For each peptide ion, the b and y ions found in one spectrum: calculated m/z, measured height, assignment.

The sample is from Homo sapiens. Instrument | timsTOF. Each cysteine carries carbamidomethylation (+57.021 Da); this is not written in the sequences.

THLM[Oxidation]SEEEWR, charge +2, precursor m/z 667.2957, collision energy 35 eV
239.114;0.50 <b2>
352.198;0.68 <b3>
361.198;1.00 <y2>
499.233;0.45 <b4>
619.283;0.32 <y4>
748.326;0.30 <y5>
835.358;0.50 <y6>
844.351;0.30 <b7>
973.393;0.55 <b8>
982.393;0.21 <y7>
1095.478;0.70 <y8>

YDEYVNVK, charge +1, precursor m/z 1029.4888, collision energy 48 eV
279.098;0.93 <b2>
360.224;0.87 <y3>
408.140;0.78 <b3>
622.356;0.30 <y5>
670.272;1.00 <b5>
751.398;0.88 <y6>
784.315;0.54 <b6>
883.383;0.84 <b7>

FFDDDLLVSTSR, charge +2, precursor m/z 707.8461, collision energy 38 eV
295.144;0.30 <b2>
363.199;0.12 <y3>
410.171;0.43 <b3>
450.231;0.50 <y4>
525.198;0.19 <b4>
549.299;1.00 <y5>
640.225;0.56 <b5>
662.383;0.85 <y6>
753.309;0.23 <b6>
775.467;0.89 <y7>
866.393;0.35 <b7>
890.494;0.44 <y8>
1005.521;0.43 <y9>
1120.548;0.39 <y10>
1267.616;0.68 <y11>

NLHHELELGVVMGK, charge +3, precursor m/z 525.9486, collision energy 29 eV
204.134;0.93 <y2>
335.175;0.74 <y3>
437.214;0.94 <b7^2>
502.252;0.19 <b4>
590.333;0.45 <y6>
631.295;1.00 <b5>
674.856;0.63 <y12^2>
703.417;0.45 <y7>
744.379;0.28 <b6>
832.460;0.44 <y8>
873.421;0.59 <b7>
1043.527;0.42 <b9>

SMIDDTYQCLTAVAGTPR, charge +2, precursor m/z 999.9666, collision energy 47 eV
219.080;0.30 <b2>
272.172;0.48 <y2>
332.164;0.48 <b3>
430.241;1.00 <y4>
447.191;0.22 <b4>
501.278;0.49 <y5>
562.218;0.20 <b5>
600.346;0.66 <y6>
663.265;0.26 <b6>
671.383;0.48 <y7>
772.431;0.28 <y8>
826.329;0.34 <b7>
885.515;0.58 <y9>
954.387;0.42 <b8>
1045.546;0.26 <y10>
1114.418;0.36 <b9>
1173.604;0.17 <y11>
1227.502;0.68 <b10>
1328.550;0.18 <b11>
1437.715;0.36 <y13>
1667.769;0.11 <y15>